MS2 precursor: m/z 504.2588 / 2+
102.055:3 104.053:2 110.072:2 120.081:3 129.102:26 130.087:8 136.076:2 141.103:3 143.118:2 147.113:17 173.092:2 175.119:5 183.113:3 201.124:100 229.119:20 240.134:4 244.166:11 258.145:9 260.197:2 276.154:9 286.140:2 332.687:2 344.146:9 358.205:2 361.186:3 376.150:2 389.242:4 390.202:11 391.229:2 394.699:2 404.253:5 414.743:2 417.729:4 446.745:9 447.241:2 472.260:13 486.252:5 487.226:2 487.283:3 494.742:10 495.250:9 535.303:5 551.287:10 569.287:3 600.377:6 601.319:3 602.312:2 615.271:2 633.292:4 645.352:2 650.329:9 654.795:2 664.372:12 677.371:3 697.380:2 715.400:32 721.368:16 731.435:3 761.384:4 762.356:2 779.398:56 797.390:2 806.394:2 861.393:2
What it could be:
1. DIDLM(ox)KEK [0.50]
2. DLDLM(ox)KEK [0.50]
The I/L forms fit the peaks equally well.
Neutral mass: 1006.503 Da
Ions assigned (top candidate):
| m/z | ion |
|---|---|
| 147.113 | y1 |
| 276.154 | y2 |
| 404.253 | y3 |
| 551.287 | y4 |
| 664.372 | y5 |
| 332.687 | y5 2+ |
| 779.398 | y6 |
| 390.202 | y6 2+ |
| 446.745 | y7 2+ |
| 229.119 | b2 |
| 344.146 | b3 |
| 129.102 | y1-H2O |
| 130.087 | y1-NH3 |
| 258.145 | y2-H2O |
| 715.400 | y6-CH4SO |
| 761.384 | y6-H2O |
| 358.205 | y6-CH4SO 2+ |
| 414.743 | y7-CH4SO 2+ |
| 201.124 | a2 |
| 472.260 | prec-CH4SO 2+ |
| 495.250 | prec-H2O 2+ |
| 102.055 | imm(E) |
| 104.053 | imm(M) |

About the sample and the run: Species listed for the study: Nitratidesulfovibrio vulgaris str. Hildenborough and Methanococcus maripaludis S2. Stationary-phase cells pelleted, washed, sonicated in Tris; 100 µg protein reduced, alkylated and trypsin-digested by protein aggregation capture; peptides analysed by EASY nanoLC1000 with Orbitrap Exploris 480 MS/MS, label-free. Experimental condition: treatment: monoculture; material: whole cells; medium: CCMA medium, anaerobic, 37 °C; time: stationary phase. Proteins were proteolysed with trypsin. The instrument was Orbitrap Exploris 480, and the fragmentation method was HCD.